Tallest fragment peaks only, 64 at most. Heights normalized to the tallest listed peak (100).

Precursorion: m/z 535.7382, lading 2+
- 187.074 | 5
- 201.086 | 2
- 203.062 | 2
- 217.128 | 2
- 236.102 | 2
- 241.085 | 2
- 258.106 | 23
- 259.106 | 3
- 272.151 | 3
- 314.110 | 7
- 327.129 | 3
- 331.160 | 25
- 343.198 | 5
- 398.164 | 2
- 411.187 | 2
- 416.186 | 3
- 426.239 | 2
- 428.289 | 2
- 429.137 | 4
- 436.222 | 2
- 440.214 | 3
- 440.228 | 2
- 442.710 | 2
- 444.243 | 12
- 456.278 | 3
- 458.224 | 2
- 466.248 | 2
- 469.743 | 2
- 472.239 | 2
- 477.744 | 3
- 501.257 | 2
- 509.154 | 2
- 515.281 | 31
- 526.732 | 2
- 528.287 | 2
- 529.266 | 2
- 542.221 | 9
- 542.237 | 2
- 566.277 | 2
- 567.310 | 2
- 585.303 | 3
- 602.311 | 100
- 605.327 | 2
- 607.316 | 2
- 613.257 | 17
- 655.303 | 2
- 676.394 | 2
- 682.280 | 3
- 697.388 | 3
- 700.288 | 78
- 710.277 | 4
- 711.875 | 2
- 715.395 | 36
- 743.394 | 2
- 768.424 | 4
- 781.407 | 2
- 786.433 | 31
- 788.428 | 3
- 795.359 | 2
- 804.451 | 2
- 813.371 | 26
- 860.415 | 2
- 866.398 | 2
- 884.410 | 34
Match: GEALSALDS[Phospho]K - very strong, 99%
PTMs: phosphorylation on S9 | Theoretical neutral mass: 1069.4693 Da | Error: -6.9 ppm | Cleavages seen: 7 of 9 | Source protein: Vesicle-trafficking protein SEC22b (SEC22B, O75396) | Location: 160-169
Labelled peaks:
  314.110 y2 +S[Phospho]K
  429.137 y3 +D
  542.221 y4 +L
  613.257 y5 +A
  700.288 y6 +S
  813.371 y7 +L
  884.410 y8 +A
  442.710 y8++
  187.074 b2 +GE
  258.106 b3 +A
  458.224 b5 +LS
  529.266 b6 +A
  331.160 y3-H3PO4
  444.243 y4-H3PO4
  515.281 y5-H3PO4
  602.311 y6-H3PO4
  682.280 y6-H2O
  715.395 y7-H3PO4
  795.359 y7-H2O
  786.433 y8-H3PO4
  866.398 y8-H2O
  440.214 b5-H2O
  526.732 precursor-H2O++
  201.086 EA internal
  343.198 ALSA internal

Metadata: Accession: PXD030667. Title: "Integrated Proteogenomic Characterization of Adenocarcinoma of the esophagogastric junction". Origin (species): Homo sapiens. Digestion was done with trypsin. Measurements were performed with autoflex as the instrument.